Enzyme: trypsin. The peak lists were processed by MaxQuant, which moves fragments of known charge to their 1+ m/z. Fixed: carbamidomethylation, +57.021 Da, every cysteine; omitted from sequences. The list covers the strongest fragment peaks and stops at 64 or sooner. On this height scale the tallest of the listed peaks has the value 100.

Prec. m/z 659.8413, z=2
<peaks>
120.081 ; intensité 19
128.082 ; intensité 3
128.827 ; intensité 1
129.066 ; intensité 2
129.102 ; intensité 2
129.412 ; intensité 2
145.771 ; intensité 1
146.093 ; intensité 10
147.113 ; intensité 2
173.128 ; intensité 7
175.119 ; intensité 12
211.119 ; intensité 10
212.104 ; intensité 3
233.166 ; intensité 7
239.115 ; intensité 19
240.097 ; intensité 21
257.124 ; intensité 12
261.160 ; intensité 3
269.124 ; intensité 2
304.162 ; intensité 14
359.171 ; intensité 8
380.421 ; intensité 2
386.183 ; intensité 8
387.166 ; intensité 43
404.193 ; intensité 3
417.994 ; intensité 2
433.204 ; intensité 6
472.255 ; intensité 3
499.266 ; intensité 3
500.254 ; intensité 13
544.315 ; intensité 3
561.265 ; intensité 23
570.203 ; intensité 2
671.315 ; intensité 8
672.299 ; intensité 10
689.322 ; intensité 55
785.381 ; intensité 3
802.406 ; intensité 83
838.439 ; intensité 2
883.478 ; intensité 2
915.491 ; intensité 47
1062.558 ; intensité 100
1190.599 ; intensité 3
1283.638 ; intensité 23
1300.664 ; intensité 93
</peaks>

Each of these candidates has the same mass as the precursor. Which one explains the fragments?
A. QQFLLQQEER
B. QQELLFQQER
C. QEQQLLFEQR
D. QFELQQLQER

A
Matched b and y ions stand at 10 for A, 5 for B, 2 for C and 3 for D.

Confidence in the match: near certain
Peak identities:
120.081 → immonium F
175.119 → y(1)
233.166 → FL-CO internal
239.115 → b(2)-H2O
240.097 → b(2)-NH3
257.124 → b(2)
261.160 → FL internal
304.162 → y(2)
386.183 → b(3)-H2O
387.166 → b(3)-NH3
404.193 → b(3)
433.204 → y(3)
499.266 → b(4)-H2O
500.254 → b(4)-NH3
561.265 → y(4)
671.315 → y(5)-H2O
672.299 → y(5)-NH3
689.322 → y(5)
785.381 → y(6)-NH3
802.406 → y(6)
915.491 → y(7)
1062.558 → y(8)